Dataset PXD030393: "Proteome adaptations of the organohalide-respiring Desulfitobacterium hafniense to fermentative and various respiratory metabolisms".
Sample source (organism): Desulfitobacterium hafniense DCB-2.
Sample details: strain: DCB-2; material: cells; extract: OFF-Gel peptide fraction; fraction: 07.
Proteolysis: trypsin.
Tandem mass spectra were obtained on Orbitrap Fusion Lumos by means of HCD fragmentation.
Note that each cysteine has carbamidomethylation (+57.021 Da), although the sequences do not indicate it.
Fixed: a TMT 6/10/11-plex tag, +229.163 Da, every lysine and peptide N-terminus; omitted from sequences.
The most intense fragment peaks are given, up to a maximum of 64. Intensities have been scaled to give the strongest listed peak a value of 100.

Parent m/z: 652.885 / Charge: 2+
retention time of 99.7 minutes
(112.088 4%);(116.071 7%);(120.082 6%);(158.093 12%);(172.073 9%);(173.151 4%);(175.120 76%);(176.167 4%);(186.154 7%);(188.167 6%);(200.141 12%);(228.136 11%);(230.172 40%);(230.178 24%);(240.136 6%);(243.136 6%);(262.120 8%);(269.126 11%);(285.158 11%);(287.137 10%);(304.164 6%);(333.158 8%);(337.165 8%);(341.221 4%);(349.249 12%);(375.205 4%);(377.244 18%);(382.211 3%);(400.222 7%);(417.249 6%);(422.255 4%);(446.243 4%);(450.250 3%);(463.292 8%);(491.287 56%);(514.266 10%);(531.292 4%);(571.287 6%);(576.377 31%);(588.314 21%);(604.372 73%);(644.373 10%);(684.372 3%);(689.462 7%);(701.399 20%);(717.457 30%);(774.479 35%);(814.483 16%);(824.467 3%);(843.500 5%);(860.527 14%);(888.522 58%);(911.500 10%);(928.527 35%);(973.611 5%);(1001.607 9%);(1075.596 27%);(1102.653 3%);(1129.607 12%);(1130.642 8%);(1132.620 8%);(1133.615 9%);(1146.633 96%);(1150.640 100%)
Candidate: FNLIGNLER (confidence 99%)
Elemental formula: C56[13C]4H98N15[15N]O16
Bonds covered: 8 of 8
Source protein: Iron-containing alcohol dehydrogenase (Dhaf_0514, B8FUT5)
Location: 295-303
Species: Desulfitobacterium hafniense
Matched peaks: 175.120 y1, 304.164 y2, 417.249 y3, 531.292 y4, 588.314 y5, 701.399 y6, 814.483 y7, 928.527 y8, 377.244 b1, 491.287 b2, 604.372 b3, 717.457 b4, 774.479 b5, 888.522 b6, 1001.607 b7, 1130.642 b8, 158.093 y1-NH3, 287.137 y2-NH3, 400.222 y3-NH3, 514.266 y4-NH3, 571.287 y5-NH3, 684.372 y6-NH3, 911.500 y8-NH3, 349.249 a1, 463.292 a2, 576.377 a3, 689.462 a4, 860.527 a6, 973.611 a7, 1102.653 a8, 644.373 prec-NH3 2+, 172.073 int GN, 200.141 int NL-CO, 228.136 int NL, 243.136 int LE, 285.158 int IGN, 341.221 int NLI, 112.088 R-NH3 immonium, 120.082 F immonium, 230.172 intact tag